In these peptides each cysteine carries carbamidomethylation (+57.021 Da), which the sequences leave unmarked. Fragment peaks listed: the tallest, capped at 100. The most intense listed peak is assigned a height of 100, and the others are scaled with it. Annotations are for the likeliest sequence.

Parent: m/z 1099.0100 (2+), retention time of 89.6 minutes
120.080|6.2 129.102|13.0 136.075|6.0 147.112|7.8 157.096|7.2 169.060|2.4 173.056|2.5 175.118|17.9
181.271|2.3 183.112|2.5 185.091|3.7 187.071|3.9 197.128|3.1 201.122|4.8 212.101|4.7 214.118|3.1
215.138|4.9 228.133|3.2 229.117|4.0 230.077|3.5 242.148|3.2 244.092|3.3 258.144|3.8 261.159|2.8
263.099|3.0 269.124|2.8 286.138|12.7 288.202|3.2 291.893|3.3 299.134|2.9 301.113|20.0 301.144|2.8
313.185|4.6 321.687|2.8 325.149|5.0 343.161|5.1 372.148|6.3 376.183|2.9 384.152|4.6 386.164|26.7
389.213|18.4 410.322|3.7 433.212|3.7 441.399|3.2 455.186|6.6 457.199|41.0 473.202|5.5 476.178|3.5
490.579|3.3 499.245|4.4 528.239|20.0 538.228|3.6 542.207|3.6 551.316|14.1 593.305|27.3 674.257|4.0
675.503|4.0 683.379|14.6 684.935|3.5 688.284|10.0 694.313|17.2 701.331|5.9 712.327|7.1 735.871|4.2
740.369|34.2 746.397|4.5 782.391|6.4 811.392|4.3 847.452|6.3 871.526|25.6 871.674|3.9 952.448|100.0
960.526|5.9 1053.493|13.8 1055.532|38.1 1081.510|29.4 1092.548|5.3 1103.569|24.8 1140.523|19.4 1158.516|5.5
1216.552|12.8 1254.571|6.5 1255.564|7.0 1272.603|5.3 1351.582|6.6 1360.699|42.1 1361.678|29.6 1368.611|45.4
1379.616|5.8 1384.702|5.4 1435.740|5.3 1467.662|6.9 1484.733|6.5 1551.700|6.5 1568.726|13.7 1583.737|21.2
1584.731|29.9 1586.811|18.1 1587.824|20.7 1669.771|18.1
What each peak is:
ion	m/z
y1	147.112
y4	389.213
y6	593.305
y7	740.369
y9	952.448
y10	1053.493
y11	1140.523
y12	1254.571
y13	1368.611
y15	1568.726
y16	1669.771
b1	157.096
b2	214.118
b4	386.164
b5	457.199
b6	528.239
y2-NH3	258.144
y13-NH3	1351.582
y15-NH3	1551.700
b8-H2O	712.327
b9-H2O	811.392
a1	129.102
int. GD	173.056
int. TV-H2O	183.112
int. DA	187.071
int. TV	201.122
int. GGD	230.077
int. GDA	244.092
int. DF	263.099
int. STP	286.138
int. GGDA	301.113
imm F	120.080
y12 M+1	1255.564
Rank 1: [+43.0058]-IGGDAATTVNNSTPDFGFGGQK [very high]
Formula: C93H141N27O35
Calculated monoisotopic mass: 2196.0083 Da
Precursor mass error: -1.3 ppm
Matched intensity: 47%
Protein: Far upstream element-binding protein 2 (KHSRP, Q92945)
Position in protein: 88-109
Order not shown by the fragments: G3-D4, T8-V9, P14-D15, G17-F18, G19-Q21

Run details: Organism(s): Homo sapiens. Conditions of this sample: run type: fraction series; strain: HEK293; material: cells; dose: 1 mg peptide; fraction: 01. For digestion, trypsin was used. Fragmentation | HCD.